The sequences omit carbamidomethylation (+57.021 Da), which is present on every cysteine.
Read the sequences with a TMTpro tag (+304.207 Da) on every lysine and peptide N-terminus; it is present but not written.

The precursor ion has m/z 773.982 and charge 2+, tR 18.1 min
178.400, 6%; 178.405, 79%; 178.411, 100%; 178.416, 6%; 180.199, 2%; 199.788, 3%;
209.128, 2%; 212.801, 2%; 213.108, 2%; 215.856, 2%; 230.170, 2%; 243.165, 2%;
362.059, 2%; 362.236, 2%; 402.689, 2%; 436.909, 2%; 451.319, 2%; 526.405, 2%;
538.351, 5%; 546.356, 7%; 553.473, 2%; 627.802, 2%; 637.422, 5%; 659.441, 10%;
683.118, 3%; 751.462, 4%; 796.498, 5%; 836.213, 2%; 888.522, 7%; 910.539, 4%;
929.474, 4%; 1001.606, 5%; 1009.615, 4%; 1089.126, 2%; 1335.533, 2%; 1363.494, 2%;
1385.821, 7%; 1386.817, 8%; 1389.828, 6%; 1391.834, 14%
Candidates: {"GALIHNVSK": "high"}
Mods: only the fixed ones | Formula: C57[13C]14H121N15[15N]4O18 | Monoisotopic mass: 1545.9488 Da | Share of listed intensity explained: 18% | Backbone bonds with an ion: 7 of 8 | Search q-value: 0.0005 | From protein: 1-phosphatidylinositol 4,5-bisphosphate phosphodiesterase gamma-2 (PLCG2, P16885) | Protein positions: 793-801 | Taxon: Homo sapiens
Assignments:
mz,ion
362.236,b1
451.319,y1
538.351,y2
546.356,b3
637.422,y3
659.441,b4
751.462,y4
796.498,b5
888.522,y5
910.539,b6
1001.606,y6
1009.615,b7

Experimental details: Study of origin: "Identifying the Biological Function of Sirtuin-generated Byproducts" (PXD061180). Biological source: Homo sapiens. Sample conditions: strain: HCT116; material: cell lysate; extract: soluble fraction after 48-58 °C heat gradient; multiplexed treatments: water control, O-acetyl-ADP-ribose, ADP-ribose, nicotinamide, NAD, AMP (1 mM each). The enzyme used for digestion was trypsin. Run on Orbitrap Fusion Lumos, fragmented with HCD.